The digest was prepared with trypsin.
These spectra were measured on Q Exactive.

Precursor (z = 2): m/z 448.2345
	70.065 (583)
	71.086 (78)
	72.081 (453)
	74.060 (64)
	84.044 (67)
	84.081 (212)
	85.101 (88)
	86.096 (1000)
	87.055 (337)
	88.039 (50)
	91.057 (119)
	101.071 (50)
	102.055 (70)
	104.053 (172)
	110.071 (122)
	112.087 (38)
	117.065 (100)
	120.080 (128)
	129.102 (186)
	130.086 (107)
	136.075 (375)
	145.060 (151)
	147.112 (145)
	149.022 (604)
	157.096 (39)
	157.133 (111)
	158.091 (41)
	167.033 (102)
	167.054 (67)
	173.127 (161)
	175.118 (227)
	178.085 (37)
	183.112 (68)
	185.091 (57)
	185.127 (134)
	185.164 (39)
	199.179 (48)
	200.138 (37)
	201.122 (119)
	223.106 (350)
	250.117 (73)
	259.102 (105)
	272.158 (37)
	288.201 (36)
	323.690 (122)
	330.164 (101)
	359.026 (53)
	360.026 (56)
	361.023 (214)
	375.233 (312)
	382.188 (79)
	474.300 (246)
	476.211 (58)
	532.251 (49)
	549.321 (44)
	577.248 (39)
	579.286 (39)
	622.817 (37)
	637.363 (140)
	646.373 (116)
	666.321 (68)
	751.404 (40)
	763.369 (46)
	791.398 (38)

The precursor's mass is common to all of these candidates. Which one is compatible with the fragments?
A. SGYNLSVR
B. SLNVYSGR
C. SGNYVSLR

Selected: C, SGNYVSLR.

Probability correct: 99%
Ion assignments: 86.096 (immonium L/I); 72.081 (immonium V); 136.075 (immonium Y); 87.055 (immonium N); 375.233 (y3); 474.300 (y4); 175.118 (y1); 145.060 (b2); 637.363 (y5); 259.102 (b3); 117.065 (a2); 158.091 (y1-NH3); 751.404 (y6); 112.087 (immonium R-NH3); 791.398 (y7-NH3); 288.201 (y2)